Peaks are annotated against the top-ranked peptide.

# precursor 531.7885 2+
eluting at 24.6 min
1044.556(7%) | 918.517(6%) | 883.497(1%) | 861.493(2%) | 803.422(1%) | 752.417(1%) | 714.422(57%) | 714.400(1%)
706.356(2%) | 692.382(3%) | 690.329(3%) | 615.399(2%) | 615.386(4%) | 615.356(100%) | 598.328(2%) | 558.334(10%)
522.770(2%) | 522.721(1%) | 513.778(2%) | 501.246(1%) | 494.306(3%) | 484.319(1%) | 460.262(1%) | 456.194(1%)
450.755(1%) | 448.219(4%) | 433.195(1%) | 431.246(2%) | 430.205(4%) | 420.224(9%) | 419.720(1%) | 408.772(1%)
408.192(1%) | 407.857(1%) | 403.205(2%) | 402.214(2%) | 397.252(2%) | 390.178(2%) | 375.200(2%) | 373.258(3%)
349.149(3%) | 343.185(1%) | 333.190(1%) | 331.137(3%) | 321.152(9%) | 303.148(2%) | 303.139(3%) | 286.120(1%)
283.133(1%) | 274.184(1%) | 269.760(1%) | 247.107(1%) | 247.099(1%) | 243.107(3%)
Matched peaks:
  274.184 y2
  373.258 y3
  558.334 y5
  615.356 y6
  714.422 y7
  861.493 y8
  431.246 y8(2+)
  918.517 y9
  349.149 b4
  448.219 b5
  690.329 b8
  598.328 y6-NH3
  331.137 b4-H2O
  430.205 b5-H2O
  321.152 a4
  420.224 a5
  243.107 internal GGQ
Candidate sequences:
- GSGFVGGQVVR - firm
Calculated mass: 1061.5618 Da; From protein: NADH-ubiquinone oxidoreductase subunit (CCNA_03718, A0A0H3CCA7); Protein positions: 10-20; Termini: one end was not made by the enzyme; Order not fixed by the main ion series: G1-S2, G7-Q8, V10-R11

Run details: The biological material was derived from Caulobacter vibrioides NA1000. The sample: strain: NA1000; medium: PYE. enzyme=trypsin. Spectrometer: timsTOF Pro.